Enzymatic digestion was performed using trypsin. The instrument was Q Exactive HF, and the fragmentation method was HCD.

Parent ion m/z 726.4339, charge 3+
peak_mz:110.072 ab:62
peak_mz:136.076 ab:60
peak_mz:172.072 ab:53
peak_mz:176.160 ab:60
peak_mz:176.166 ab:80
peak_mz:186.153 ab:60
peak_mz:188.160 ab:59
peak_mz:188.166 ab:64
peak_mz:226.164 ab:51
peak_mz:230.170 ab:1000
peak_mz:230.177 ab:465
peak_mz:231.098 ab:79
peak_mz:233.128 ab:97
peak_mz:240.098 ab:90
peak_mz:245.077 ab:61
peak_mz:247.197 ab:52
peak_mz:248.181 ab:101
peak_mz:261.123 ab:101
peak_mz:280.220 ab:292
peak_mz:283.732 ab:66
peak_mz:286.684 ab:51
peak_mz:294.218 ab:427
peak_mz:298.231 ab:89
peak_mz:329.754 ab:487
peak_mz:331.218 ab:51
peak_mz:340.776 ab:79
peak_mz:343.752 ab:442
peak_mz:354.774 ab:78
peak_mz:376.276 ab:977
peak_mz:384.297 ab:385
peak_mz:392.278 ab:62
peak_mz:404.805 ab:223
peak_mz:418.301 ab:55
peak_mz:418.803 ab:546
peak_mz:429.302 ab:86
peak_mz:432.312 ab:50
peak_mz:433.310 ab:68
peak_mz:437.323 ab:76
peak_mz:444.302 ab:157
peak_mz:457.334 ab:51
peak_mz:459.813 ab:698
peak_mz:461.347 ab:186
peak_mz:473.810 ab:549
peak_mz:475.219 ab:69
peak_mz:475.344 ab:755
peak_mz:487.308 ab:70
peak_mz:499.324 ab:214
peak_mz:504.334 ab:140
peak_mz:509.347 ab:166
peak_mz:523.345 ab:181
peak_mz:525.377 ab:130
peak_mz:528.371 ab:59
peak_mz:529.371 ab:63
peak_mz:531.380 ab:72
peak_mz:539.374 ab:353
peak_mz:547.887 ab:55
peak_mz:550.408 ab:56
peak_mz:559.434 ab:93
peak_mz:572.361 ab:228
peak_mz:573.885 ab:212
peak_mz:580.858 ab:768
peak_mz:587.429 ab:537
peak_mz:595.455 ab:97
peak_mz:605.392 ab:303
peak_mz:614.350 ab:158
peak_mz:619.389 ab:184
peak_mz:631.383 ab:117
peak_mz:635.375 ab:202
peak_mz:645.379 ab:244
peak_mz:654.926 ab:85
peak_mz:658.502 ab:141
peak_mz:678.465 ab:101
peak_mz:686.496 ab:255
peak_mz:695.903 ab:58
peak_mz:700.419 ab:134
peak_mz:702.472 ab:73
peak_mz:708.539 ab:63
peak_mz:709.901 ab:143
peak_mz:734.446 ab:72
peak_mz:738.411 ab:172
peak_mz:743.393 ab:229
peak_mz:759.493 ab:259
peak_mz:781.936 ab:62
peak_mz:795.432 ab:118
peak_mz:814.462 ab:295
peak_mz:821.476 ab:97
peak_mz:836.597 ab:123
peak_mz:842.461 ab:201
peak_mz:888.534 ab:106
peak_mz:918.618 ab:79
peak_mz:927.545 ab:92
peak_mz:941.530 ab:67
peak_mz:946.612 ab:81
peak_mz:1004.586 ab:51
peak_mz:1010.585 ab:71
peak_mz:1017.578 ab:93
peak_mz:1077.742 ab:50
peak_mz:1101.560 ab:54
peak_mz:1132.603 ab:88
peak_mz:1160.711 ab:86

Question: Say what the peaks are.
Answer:
- 376.276: y1 +K(+229.16)
- 475.344: y2 +V
- 702.472: y4 +NL
- 759.493: y5 +G
- 888.534: y6 +E
- 1017.578: y7 +E
- 1132.603: y8 +D
- 587.429: b1 +(+229.16)-K(+229.16)
- 294.218: b1^2+
- 686.496: b2 +V
- 343.752: b2^2+
- 392.278: b3^2+ +P
- 946.612: b4 +Y
- 473.810: b4^2+
- 523.345: b5^2+ +V
- 1160.711: b6 +D
- 580.858: b6^2+
- 645.379: b7^2+ +E
- 709.901: b8^2+ +E
- 738.411: b9^2+ +G
- 795.432: b10^2+ +N
- 457.334: y2-H2O
- 559.434: a1
- 658.502: a2
- 918.618: a4
- 475.219: int PYVD
- 136.076: imm(Y)
- 230.170: cleaved tag

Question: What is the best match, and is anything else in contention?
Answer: (+229.16)-K(+229.16)VPYVDEEGNLVK(+229.16)
Estimated probability: 0.99

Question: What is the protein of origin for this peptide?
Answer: UDP-N-acetylhexosamine pyrophosphorylase-like protein 1 (UAP1L1, Q3KQV9), residues 360 to 372.